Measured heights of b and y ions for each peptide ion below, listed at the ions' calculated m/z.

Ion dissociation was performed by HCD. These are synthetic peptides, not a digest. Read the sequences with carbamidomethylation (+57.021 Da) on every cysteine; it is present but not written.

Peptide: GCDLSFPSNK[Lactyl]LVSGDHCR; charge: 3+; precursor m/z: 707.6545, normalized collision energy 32
175.119;1.00 [y1]
218.059;0.02 [b2]
333.086;0.08 [b3]
415.682;0.16 [y7²⁺]
533.202;0.08 [b5]
587.235;0.05 [y4]
629.304;0.33 [y10²⁺]
680.271;0.26 [b6]
794.880;0.02 [y13²⁺]
893.907;0.07 [b16²⁺]
952.452;0.09 [y16²⁺]
1143.557;0.16 [y9]

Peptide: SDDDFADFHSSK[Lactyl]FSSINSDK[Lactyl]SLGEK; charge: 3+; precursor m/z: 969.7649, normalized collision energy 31
147.113;0.50 [y1]
203.066;0.59 [b2]
276.155;0.10 [y2]
318.093;0.28 [b3]
333.177;0.39 [y3]
367.208;0.07 [y6²⁺]
433.120;0.41 [b4]
446.261;0.25 [y4]
468.238;0.03 [y8²⁺]
525.259;0.05 [y9²⁺]
533.293;0.50 [y5]
569.210;0.05 [b10²⁺]
580.189;0.12 [b5]
581.801;0.02 [y10²⁺]
651.226;0.06 [b6]
712.784;0.09 [b12²⁺]
733.409;0.29 [y6]
742.367;0.17 [y13²⁺]
766.253;0.05 [b7]
786.318;0.03 [b13²⁺]
842.425;0.16 [y14²⁺]
848.436;0.27 [y7]
873.350;0.04 [b15²⁺]
913.321;0.03 [b8]
935.468;0.46 [y8]
986.913;0.03 [b17²⁺]
997.987;0.08 [y17²⁺]
1049.511;1.00 [y9]
1050.380;0.05 [b9]
1071.521;0.09 [y18²⁺]
1087.943;0.06 [b19²⁺]
1137.412;0.07 [b10]
1162.595;0.20 [y10]
1164.553;0.16 [y20²⁺]
1224.444;0.02 [b11]
1238.087;0.05 [y21²⁺]
1249.627;0.20 [y11]
1295.601;0.06 [y22²⁺]
1316.570;0.02 [b23²⁺]
1336.659;0.39 [y12]
1424.560;0.12 [b12]
1483.728;0.14 [y13]
1571.629;0.12 [b13]
1658.661;0.01 [b14]
1683.844;0.01 [y14]
1770.876;0.01 [y15]
1857.908;0.05 [y16]

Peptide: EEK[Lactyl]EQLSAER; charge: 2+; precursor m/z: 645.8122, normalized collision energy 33
175.119;0.34 [y1]
259.092;0.08 [b2]
304.162;0.11 [y2]
375.199;0.25 [y3]
415.201;0.01 [b6²⁺]
459.209;0.16 [b3]
462.231;0.90 [y4]
516.770;0.10 [y8²⁺]
575.315;0.68 [y5]
588.251;0.01 [b4]
703.373;0.83 [y6]
716.310;0.02 [b5]
832.416;1.00 [y7]
1032.532;0.36 [y8]
1161.575;0.03 [y9]

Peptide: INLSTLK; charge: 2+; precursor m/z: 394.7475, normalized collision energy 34
147.113;1.00 [y1]
228.134;0.11 [b2]
260.197;0.40 [y2]
361.245;0.15 [y3]
448.277;0.63 [y4]
561.361;0.44 [y5]
642.382;0.10 [b6]

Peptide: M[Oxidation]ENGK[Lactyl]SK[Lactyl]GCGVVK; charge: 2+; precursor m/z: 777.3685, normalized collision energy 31
147.113;1.00 [y1]
246.181;0.97 [y2]
277.085;0.97 [b2]
345.250;0.14 [y3]
368.153;0.01 [b6²⁺]
391.128;0.44 [b3]
402.271;0.52 [y4]
448.150;0.33 [b4]
468.211;0.01 [b7²⁺]
496.721;0.03 [b8²⁺]
582.308;0.05 [y10²⁺]
605.247;0.01 [b10²⁺]
619.323;0.32 [y6]
648.266;0.14 [b5]
654.782;0.08 [b11²⁺]
735.298;0.07 [b6]
935.414;0.03 [b7]
992.435;0.01 [b8]
1163.609;0.38 [y10]
1209.487;0.02 [b10]

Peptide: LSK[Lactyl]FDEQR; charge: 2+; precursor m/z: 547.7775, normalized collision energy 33
175.119;0.77 [y1]
201.123;1.00 [b2]
303.178;0.12 [y2]
401.239;0.10 [b3]
432.220;0.13 [y3]
447.719;0.08 [y6²⁺]
547.247;0.13 [y4]
694.315;0.50 [y5]
981.464;0.33 [y7]

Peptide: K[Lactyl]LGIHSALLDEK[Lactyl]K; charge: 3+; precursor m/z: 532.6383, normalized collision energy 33
147.113;0.53 [y1]
311.190;0.38 [b5²⁺]
314.207;0.25 [b2]
347.229;1.00 [y2]
352.695;0.05 [y5²⁺]
354.706;0.47 [b6²⁺]
371.229;0.33 [b3]
390.224;0.39 [b7²⁺]
446.766;0.04 [b8²⁺]
476.271;0.37 [y3]
484.313;0.19 [b4]
556.801;0.62 [y9²⁺]
591.298;0.92 [y4]
621.372;0.13 [b5]
625.343;0.05 [b11²⁺]
641.854;0.64 [y11²⁺]
698.396;0.41 [y12²⁺]
704.383;0.88 [y5]
708.404;0.07 [b6]
779.441;0.42 [b7]
817.467;0.56 [y6]
888.504;0.42 [y7]
892.525;0.34 [b8]
975.536;0.76 [y8]
1005.609;0.04 [b9]
1112.595;0.11 [y9]
1120.636;0.07 [b10]
1249.679;0.06 [b11]

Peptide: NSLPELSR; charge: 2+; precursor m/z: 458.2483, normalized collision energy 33
175.119;0.11 [y1]
202.082;0.15 [b2]
262.151;0.02 [y2]
301.169;0.16 [y5²⁺]
315.166;0.11 [b3]
357.711;0.01 [y6²⁺]
375.235;0.12 [y3]
504.278;0.08 [y4]
601.330;1.00 [y5]
714.414;0.11 [y6]
801.446;0.03 [y7]